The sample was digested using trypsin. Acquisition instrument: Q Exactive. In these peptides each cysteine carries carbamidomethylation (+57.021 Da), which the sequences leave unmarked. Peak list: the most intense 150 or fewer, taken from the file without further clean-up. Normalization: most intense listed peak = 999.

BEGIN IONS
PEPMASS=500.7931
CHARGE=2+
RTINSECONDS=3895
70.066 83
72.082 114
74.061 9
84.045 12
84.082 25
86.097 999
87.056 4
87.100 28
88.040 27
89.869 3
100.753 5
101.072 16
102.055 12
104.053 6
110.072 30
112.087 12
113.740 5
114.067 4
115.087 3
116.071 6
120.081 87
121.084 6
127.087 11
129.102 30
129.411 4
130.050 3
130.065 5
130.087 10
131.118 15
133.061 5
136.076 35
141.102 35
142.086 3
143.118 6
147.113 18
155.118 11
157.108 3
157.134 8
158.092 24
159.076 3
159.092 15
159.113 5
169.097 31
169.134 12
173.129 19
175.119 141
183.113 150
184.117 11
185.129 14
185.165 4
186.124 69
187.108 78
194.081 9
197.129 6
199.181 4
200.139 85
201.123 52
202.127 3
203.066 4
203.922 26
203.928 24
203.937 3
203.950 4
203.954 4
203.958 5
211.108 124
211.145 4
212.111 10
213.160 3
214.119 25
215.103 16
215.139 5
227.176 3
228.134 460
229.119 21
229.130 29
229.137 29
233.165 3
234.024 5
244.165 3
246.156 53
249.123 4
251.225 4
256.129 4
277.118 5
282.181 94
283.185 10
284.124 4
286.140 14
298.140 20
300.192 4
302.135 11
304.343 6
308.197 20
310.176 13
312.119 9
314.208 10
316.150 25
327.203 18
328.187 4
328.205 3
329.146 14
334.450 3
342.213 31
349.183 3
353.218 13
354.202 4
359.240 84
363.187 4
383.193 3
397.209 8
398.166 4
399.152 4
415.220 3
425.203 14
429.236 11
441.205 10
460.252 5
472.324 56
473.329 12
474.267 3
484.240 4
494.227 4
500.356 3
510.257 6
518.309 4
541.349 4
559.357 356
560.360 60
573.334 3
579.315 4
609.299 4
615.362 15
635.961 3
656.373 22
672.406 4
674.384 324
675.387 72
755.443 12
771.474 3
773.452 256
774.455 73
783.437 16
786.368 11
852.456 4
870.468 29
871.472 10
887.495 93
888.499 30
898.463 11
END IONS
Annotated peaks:
* 175.12 = y1 +R
* 246.16 = y2 +A
* 359.24 = y3 +I
* 472.32 = y4 +I
* 559.36 = y5 +S
* 674.38 = y6 +D
* 773.45 = y7 +V
* 887.50 = y8 +N
* 228.13 = b2 +LN
* 327.20 = b3 +V
* 157.11 = y1-18
* 158.09 = y1-17
* 229.13 = y2-17
* 342.21 = y3-17
* 541.35 = y5-18
* 656.37 = y6-18
* 870.47 = y8-17
* 211.11 = b2-17
* 310.18 = b3-17
* 425.20 = b4-17
* 200.14 = a2
* 157.13 = internal-IA-28
* 173.13 = internal-SI-28
* 183.11 = internal-SI-18
* 185.13 = internal-IA
* 186.12 = internal-NV-28
* 187.11 = internal-VD-28
* 199.18 = internal-II-28
* 201.12 = internal-SI
* 203.07 = internal-DS
* 214.12 = internal-NV
* 215.10 = internal-VD
* 227.18 = internal-II
* 284.12 = internal-VDS-18
* 298.14 = internal-DSI-18
* 302.14 = internal-VDS
* 314.21 = internal-SII
* 316.15 = internal-DSI
* 329.15 = internal-NVD
* 415.22 = internal-VDSI
* 429.24 = internal-DSII
* 72.08 = V immonium
* 86.10 = L/I immonium
* 87.06 = N immonium
* 88.04 = D immonium
* 112.09 = R-17 immonium
* 87.10 = L/I immonium M+1
* 184.12 = internal-SI-18 M+1
* 202.13 = internal-SI M+1
* 212.11 = b2-17 M+1
* 229.14 = b2 M+1
* 328.21 = b3 M+1
* 473.33 = y4 M+1
* 560.36 = y5 M+1
* 675.39 = y6 M+1
* 774.46 = y7 M+1
* 871.47 = y8-17 M+1
* 888.50 = y8 M+1
Proposed peptide: LNVDSIIAR (99%)
Calculated mass: 999.5713 Da | Error: +0.4 ppm | Matched intensity: 80% | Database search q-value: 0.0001 | Measured neutral mass: 999.572 Da